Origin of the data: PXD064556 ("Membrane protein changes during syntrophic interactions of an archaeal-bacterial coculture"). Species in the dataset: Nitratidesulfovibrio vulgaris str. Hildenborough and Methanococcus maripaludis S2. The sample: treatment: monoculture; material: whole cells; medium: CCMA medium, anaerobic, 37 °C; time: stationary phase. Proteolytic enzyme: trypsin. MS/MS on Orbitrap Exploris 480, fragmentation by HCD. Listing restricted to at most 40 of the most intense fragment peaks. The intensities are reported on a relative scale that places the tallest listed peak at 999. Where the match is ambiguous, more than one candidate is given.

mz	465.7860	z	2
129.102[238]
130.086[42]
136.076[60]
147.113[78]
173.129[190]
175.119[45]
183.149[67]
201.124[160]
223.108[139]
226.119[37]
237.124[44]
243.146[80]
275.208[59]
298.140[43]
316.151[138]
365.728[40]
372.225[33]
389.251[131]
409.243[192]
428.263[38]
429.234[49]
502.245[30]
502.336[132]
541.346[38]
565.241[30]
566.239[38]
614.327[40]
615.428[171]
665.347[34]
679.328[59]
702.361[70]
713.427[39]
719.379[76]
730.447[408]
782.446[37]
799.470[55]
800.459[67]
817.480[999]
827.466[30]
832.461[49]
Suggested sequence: ISDLLNKK, probability 99%
PTMs: none; Elemental formula: C41H75N11O13; Precursor mass error: +3.1 ppm; Intensity explained: 74%; Backbone bonds with an ion: 7 of 7; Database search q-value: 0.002; Protein match: Conserved hypothetical archaeal protein (MMP0736, Q6LZ93); Protein positions: 5-12; Organism: Methanococcus maripaludis; Order taken from the database: none
Matched peaks: 129.102 is y1-H2O | 130.086 is y1-NH3 | 147.113 is y1 | 173.129 is a2 | 201.124 is b2 | 243.146 is internal NK | 275.208 is y2 | 298.140 is b3-H2O | 316.151 is b3 | 365.728 is y6++ | 372.225 is y3-NH3 | 389.251 is y3 | 409.243 is y7++ | 429.234 is b4 | 502.336 is y4 | 713.427 is y6-NH3 | 730.447 is y6 | 799.470 is y7-H2O | 800.459 is y7-NH3 | 817.480 is y7